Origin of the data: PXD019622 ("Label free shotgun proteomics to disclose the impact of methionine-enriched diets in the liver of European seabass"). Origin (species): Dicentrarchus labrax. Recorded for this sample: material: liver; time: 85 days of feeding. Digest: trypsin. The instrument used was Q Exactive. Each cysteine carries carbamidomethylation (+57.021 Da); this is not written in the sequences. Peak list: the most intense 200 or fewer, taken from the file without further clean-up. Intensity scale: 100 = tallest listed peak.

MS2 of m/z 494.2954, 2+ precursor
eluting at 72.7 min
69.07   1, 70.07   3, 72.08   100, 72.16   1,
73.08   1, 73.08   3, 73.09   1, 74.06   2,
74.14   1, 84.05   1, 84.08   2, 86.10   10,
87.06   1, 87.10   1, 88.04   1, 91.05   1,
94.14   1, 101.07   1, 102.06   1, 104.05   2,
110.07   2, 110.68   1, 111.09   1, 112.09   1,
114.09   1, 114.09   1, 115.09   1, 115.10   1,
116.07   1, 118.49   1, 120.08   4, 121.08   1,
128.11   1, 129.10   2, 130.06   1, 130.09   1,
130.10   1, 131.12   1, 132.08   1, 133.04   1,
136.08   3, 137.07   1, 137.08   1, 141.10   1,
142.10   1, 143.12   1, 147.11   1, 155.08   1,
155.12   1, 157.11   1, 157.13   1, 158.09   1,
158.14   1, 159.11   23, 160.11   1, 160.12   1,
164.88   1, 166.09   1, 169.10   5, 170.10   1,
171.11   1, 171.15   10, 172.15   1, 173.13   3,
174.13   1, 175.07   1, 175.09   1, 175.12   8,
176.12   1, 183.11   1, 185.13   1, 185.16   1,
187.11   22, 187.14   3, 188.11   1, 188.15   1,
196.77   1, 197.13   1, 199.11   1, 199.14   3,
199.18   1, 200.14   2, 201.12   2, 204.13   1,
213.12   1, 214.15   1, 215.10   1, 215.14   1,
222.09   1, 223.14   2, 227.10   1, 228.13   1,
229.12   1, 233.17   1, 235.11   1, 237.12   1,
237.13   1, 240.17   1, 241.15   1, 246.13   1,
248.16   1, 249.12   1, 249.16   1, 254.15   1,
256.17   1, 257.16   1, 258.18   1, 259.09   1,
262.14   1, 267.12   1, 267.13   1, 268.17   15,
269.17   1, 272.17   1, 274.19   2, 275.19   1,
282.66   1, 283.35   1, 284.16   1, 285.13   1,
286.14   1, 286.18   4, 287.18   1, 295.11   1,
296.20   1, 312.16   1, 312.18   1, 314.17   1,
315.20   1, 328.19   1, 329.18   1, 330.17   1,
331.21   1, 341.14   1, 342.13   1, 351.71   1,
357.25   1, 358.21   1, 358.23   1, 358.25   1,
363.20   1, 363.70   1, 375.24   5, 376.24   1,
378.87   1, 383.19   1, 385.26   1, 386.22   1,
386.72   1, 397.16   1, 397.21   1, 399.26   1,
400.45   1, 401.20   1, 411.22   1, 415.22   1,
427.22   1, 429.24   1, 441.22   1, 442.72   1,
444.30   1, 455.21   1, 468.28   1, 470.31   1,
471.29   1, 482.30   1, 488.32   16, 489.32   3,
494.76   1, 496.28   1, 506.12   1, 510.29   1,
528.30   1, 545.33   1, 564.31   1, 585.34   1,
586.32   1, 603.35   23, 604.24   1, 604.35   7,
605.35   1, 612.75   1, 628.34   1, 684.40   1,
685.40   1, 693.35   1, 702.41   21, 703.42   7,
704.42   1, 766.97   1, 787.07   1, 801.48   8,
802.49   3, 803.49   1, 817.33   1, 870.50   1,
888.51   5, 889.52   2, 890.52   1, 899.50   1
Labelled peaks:
m/z 175.12: y_1 +R
m/z 274.19: y_2 +V
m/z 375.24: y_3 +T
m/z 488.32: y_4 +L
m/z 603.35: y_5 +D
m/z 702.41: y_6 +V
m/z 351.71: y_6++
m/z 801.48: y_7 +V
m/z 888.51: y_8 +S
m/z 187.11: b_2 +VS
m/z 286.18: b_3 +V
m/z 157.11: y_1-H2O
m/z 158.09: y_1-NH3
m/z 257.16: y_2-NH3
m/z 358.21: y_3-NH3
m/z 470.31: y_4-H2O
m/z 471.29: y_4-NH3
m/z 585.34: y_5-H2O
m/z 586.32: y_5-NH3
m/z 684.40: y_6-H2O
m/z 870.50: y_8-H2O
m/z 169.10: b_2-H2O
m/z 268.17: b_3-H2O
m/z 159.11: a_2
m/z 258.18: a_3
m/z 171.15: internal-VV-CO
m/z 173.13: internal-TV-CO
m/z 183.11: internal-TV-H2O
m/z 187.14: internal-LT-CO
m/z 197.13: internal-LT-H2O
m/z 199.14: internal-VV
m/z 201.12: internal-TV
m/z 215.10: internal-VD
m/z 215.14: internal-LT
m/z 229.12: internal-DL
m/z 312.16: internal-DLT-H2O
m/z 314.17: internal-VVD
m/z 328.19: internal-VDL
m/z 330.17: internal-DLT
m/z 401.20: internal-SVVD
m/z 429.24: internal-VDLT
m/z 72.08: Imm-V
m/z 74.06: Imm-T
m/z 86.10: Imm-L/I
m/z 88.04: Imm-D
m/z 112.09: Imm-R-NH3
m/z 73.08: Imm-V 13C
m/z 87.10: Imm-L/I 13C
m/z 160.12: a_2 13C
m/z 170.10: b_2-H2O 13C
m/z 172.15: internal-VV-CO 13C
m/z 174.13: internal-TV-CO 13C
m/z 176.12: y_1 13C
m/z 188.11: b_2 13C
m/z 188.15: internal-LT-CO 13C
m/z 269.17: b_3-H2O 13C
m/z 275.19: y_2 13C
m/z 287.18: b_3 13C
m/z 376.24: y_3 13C
m/z 489.32: y_4 13C
m/z 604.35: y_5 13C
m/z 605.35: y_5 13C2
m/z 703.42: y_6 13C
m/z 704.42: y_6 13C2
m/z 802.49: y_7 13C
m/z 803.49: y_7 13C2
m/z 889.52: y_8 13C
m/z 890.52: y_8 13C2
Shortlist:
1. VSVVDLTVR (confidence 99%)
Calculated monoisotopic mass: 986.5760 Da
Precursor mass error: +0.2 ppm
Share of listed intensity explained: 83%
Backbone bonds with an ion: 8 of 8
Specificity: one end was not made by the enzyme
Residues the ladder does not order: none